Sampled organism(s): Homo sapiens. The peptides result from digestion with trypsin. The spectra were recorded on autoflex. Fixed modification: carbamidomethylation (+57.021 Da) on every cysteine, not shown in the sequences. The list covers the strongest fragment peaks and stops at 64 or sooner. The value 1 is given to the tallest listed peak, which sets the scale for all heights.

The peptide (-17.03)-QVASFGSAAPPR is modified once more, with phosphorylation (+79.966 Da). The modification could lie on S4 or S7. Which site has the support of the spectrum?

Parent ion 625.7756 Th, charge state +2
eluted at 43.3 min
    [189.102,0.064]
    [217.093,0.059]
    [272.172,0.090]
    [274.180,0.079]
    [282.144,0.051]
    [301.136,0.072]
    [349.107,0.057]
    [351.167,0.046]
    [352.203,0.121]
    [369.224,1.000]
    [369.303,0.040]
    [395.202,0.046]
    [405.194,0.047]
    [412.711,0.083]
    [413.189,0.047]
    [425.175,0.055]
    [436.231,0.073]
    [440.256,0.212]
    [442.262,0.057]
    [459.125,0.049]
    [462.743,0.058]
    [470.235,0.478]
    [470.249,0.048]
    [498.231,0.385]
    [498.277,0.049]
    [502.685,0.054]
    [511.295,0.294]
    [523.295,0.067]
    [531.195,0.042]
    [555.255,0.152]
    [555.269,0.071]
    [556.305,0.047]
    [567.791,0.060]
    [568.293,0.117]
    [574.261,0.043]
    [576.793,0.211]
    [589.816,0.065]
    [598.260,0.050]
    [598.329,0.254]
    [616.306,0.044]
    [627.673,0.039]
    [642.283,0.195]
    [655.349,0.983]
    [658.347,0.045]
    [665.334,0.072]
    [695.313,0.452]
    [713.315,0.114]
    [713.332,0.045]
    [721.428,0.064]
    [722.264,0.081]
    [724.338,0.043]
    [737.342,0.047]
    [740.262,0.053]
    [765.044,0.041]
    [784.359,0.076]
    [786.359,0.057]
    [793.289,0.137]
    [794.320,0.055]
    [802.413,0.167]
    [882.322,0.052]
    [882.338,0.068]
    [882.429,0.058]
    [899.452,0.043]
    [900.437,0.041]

Site = S4; peptide = (-17.03)-QVAS(+79.97)FGSAAPPR. Modification at S4 explains y(6) at 598.329, y(7) at 655.349 and y(8) at 802.413; modification at S7 does not.

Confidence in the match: 99%
Annotated peaks: {"y(2)": 272.17, "b(3)": 282.14, "b(4)-H3PO4": 351.17, "y(3)": 369.22, "y(4)": 440.26, "internal S(+79.97)FGS": 459.13, "b(5)-H3PO4": 498.23, "y(5)": 511.30, "b(6)-H3PO4": 555.26, "p-H3PO4 2+": 576.79, "y(6)": 598.33, "b(7)-H3PO4": 642.28, "y(7)": 655.35, "b(8)-H3PO4": 713.33, "b(7)": 740.26, "b(9)-H3PO4": 784.36, "b(8)-H2O": 793.29, "y(8)": 802.41, "b(9)": 882.34}